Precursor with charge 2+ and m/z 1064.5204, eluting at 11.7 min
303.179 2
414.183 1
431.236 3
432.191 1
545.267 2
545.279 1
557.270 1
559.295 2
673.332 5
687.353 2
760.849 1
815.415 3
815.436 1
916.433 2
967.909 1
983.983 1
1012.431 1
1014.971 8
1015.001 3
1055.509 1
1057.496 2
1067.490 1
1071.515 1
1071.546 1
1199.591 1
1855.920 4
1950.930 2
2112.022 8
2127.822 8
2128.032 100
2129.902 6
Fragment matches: y2 303.18, b4-H2O 414.18, y3 431.24, b4 432.19, b5 545.28, y4 559.30, b6 673.33, y5 687.35, y6 815.42, precursor-H2O++ 1055.51, b9 1057.50, y8 1071.52, y9 1199.59, precursor 2128.03
ID: [+43.0058]-MVSALQQQQQQQQQQQR
Match probability: 0.35

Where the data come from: Taxon: Mus musculus. The sample: material: bone marrow myeloma cells; treatment: immunoprecipitation with anti-YBX1 antibody; extract: YBX1 immunoprecipitate, in-gel trypsin digest. Cleaved with trypsin. Peptides were fragmented with CID and the spectra were recorded on Q Exactive HF.